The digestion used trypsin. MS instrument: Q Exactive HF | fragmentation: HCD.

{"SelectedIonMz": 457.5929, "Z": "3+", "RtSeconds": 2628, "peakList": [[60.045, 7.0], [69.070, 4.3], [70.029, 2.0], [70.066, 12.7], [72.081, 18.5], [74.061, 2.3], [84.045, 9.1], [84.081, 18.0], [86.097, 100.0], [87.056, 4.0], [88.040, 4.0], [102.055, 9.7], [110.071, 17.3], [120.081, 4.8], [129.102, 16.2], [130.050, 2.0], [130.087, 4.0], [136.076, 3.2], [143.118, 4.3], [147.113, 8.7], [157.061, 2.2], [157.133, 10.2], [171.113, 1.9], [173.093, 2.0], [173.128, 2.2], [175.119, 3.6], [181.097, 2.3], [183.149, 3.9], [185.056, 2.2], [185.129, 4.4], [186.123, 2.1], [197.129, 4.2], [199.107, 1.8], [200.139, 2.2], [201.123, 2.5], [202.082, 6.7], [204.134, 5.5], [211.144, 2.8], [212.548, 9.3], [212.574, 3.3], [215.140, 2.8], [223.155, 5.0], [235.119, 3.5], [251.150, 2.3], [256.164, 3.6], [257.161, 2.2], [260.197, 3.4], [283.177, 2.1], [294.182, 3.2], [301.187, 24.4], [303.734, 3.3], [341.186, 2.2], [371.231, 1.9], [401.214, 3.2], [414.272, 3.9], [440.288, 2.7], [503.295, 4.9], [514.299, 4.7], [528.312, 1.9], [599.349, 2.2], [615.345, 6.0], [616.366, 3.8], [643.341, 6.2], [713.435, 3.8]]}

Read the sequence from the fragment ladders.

With m/z 457.5929 and charge 3+, the precursor has a neutral mass of 1369.757 Da.

The y ladder begins at 19.018 (water plus a proton) and is read from the C-terminus:
y1 147.113: +128.095 = K
y2 204.134: +57.021 = G
y3 301.187: +97.053 = P
y4 414.272: +113.085 = L/I
y5 528.312: +114.040 = N
y6 615.345: +87.033 = S
Last y ion to MH+: 755.42 = a gap (residues unknown)

b series, N-terminal end first, starting from the mass of a proton (1.007):
b2 257.161: +256.154 = a gap that fits K + Q (order open)
b4 401.214: +144.053 = a gap that fits G + S (order open)
b5 514.299: +113.085 = L/I
b6 643.341: +129.042 = E

The complement of y 615.345 lies 113.09 from b 643.341: L/I

Sequence with mass gaps: [256.154 Da][144.053 Da]LELSNLPGK. L stands for leucine or isoleucine, which have the same mass.

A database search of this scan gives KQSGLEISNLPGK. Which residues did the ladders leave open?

The gap of 256.154 is KQ, calculated 256.154.
The gap of 144.053 is SG, calculated 144.053.
Peptide mass: 1369.757 Da (calculated).

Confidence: near certain
Annotated peaks:
| m/z | ion |
|---|---|
| 147.113 | y1 |
| 74.061 | y1²⁺ |
| 204.134 | y2 |
| 301.187 | y3 |
| 414.272 | y4 |
| 528.312 | y5 |
| 615.345 | y6 |
| 257.161 | b2 |
| 401.214 | b4 |
| 514.299 | b5 |
| 643.341 | b6 |
| 129.102 | y1-H2O |
| 130.087 | y1-NH3 |
| 186.123 | y2-H2O |
| 283.177 | y3-H2O |
| 120.081 | b2-H2O²⁺ |
| 143.118 | int GL-CO |
| 171.113 | int GL |
| 173.128 | int IS-CO |
| 183.149 | int LP-CO |
| 201.123 | int IS |
| 202.082 | int SN |
| 211.144 | int LP |
| 60.045 | imm. S |
| 70.066 | imm. P |
| 84.045 | imm. E-H2O |
| 84.081 | imm. K-NH3 |
| 86.097 | imm. L/I |
| 87.056 | imm. N |
| 102.055 | imm. E |